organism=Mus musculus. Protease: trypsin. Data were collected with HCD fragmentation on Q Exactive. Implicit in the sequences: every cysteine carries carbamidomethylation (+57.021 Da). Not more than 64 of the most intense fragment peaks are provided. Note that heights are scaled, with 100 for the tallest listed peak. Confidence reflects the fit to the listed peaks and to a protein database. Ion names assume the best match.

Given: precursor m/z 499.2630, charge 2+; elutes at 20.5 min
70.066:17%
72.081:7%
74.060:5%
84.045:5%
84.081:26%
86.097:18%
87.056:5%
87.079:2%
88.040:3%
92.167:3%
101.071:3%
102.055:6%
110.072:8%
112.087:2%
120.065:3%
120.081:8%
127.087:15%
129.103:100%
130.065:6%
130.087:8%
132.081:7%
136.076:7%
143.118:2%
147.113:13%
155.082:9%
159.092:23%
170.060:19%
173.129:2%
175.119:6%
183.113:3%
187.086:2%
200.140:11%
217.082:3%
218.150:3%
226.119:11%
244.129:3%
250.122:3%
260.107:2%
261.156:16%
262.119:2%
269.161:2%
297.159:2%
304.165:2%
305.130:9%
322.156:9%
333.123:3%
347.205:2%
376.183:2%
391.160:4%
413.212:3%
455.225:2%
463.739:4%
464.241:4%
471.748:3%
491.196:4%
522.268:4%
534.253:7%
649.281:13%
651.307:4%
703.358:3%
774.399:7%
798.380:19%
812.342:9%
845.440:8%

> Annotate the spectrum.
y1 +K = 147.113 | y2 +N = 261.156 | y4 +NF = 522.268 | y5 +E = 651.307 | y6 +F = 798.380 | y7^2+ +K = 463.739 | b2 +AK = 200.140 | b3 +F = 347.205 | y1-H2O = 129.103 | y1-NH3 = 130.087 | y2-NH3 = 244.129 | y7-NH3^2+ = 455.225 | b2-NH3 = 183.113 | imm(E-H2O) = 84.045 | imm(K-NH3) = 84.081 | imm(N) = 87.056 | imm(E) = 102.055 | imm(F) = 120.081 | y7^2+ iso1 = 464.241

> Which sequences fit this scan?
AKFENFNK (99%)

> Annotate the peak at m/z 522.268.
The peak at m/z 522.268 is y4: the last 4 residues (NFNK), charge 1+.

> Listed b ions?
b2 and b3.